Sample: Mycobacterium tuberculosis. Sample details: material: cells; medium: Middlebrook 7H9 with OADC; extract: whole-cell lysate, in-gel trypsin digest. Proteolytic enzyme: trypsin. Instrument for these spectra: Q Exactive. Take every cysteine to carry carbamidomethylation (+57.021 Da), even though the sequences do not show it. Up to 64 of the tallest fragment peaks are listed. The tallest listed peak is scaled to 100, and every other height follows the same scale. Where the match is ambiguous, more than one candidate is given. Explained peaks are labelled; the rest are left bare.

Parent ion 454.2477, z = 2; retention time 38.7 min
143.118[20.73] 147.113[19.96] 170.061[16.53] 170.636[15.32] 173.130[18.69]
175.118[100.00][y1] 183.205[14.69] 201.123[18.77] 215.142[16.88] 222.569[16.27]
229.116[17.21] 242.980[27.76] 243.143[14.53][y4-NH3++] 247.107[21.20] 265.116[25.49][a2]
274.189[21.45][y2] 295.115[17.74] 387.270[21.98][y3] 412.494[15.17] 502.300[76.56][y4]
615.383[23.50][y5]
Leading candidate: EYIDIVR
Certainty: high, 99%
Next best: nothing close
Modified residues: none
Monoisotopic mass: 906.4811 Da
Explained intensity: 52%
Cleavages seen: 5 of 6
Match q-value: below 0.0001
From protein: Putative coenzyme F420-dependent oxidoreductase Rv3520c (Rv3520c, O53565)
Residues: 122-128